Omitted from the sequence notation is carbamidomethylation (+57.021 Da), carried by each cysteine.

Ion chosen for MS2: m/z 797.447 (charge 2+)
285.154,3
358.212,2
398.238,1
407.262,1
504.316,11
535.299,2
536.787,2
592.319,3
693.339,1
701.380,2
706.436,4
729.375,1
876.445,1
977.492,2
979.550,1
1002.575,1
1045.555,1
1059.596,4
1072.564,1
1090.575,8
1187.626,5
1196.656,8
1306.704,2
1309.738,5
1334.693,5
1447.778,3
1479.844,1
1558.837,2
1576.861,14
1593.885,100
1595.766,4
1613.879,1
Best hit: NGLLHGHFTLPFLK, probability 99%
PTMs: none
Calculated monoisotopic mass: 1592.8827 Da
Cleavages seen: 12 of 13
From protein: Elongator complex protein 1 (Elp1, Q7TT37)
Species: Mus musculus
Observed mass: 1592.879 Da
Order taken from the database: G2-L3
Peaks accounted for:
ion	m/z
b3	285.15
int. LPF	358.21
b4	398.24
y3	407.26
y4	504.32
b5	535.30
b10-H2O(2+)	536.79
b6	592.32
a7	701.38
b7	729.38
b8	876.45
b9	977.49
y8	1002.58
y9	1059.60
b10-H2O	1072.56
b10	1090.58
b11	1187.63
y10	1196.66
a12	1306.70
y11	1309.74
b12	1334.69
b13	1447.78
y13	1479.84
prec	1593.89

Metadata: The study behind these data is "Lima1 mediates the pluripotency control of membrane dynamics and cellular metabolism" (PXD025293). The sample analysed here came from Mus musculus. Conditions of this sample: treatment: proximity-dependent biotinylation of Lima1 interactors; extract: anti-biotin antibody enrichment of biotinylated peptides. Protease used: trypsin. The mass spectrometer used for acquisition was timsTOF Pro. Note that fragments of known charge are reported as if singly charged.